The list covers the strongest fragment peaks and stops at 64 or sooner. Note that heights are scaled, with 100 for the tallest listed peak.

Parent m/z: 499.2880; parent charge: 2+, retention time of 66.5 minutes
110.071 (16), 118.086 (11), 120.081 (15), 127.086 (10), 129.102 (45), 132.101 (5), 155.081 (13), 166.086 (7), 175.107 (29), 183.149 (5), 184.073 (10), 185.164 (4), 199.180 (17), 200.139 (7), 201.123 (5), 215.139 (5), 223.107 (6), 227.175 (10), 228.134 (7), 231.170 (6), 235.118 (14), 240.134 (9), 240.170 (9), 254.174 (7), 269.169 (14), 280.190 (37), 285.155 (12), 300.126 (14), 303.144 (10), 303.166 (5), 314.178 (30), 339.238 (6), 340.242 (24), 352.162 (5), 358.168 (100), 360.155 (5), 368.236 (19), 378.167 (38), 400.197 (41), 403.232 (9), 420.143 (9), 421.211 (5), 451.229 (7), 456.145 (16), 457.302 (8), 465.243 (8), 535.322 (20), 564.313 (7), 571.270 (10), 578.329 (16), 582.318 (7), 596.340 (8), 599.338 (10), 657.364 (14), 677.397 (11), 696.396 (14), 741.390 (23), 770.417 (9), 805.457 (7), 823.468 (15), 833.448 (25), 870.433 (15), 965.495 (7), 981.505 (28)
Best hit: ILGGPGTVQGV (confident)
Modifications: none
Chemical formula: C44H76N12O14
Monoisotopic mass: 996.5604 Da
Matched intensity: 15%
Cleavages seen: 5 of 10
Protein match: Copper chaperone for superoxide dismutase (CCS, O14618)
Location: 92-102
Organism: Homo sapiens
Observed mass: 996.561 Da
Ions assigned: 175.107 y2, 199.180 a2, 578.329 b7-H2O, 823.468 b9, 285.155 y3-H2O, 677.397 b8-H2O, 118.086 y1, 227.175 b2, 596.340 b7, 805.457 b9-H2O, 303.166 y3
Another precursor seems to contribute: KELEVPHF (2+, m/z 499.77): 166.086 y1, 303.144 y2, 400.197 y3, 599.338 b5, 696.396 b6, 741.390 y6, 833.448 b7, 870.433 y7

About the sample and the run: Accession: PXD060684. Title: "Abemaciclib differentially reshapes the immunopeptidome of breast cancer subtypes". The origin of the sample is Homo sapiens. MHC-I associated peptides dried, solubilized in 5% ACN/4% formic acid, separated on 25 cm Aurora C18 column with 106-min gradient on Vanquish Neo UHPLC; Orbitrap Ascend, DDA with HCD 27%. Recorded for this sample: strain: CAMA-1; material: cell line; health: breast adenocarcinoma (HR+); treatment: abemaciclib. The samples were not digested with a protease. Mass spectrometer used: LTQ FT.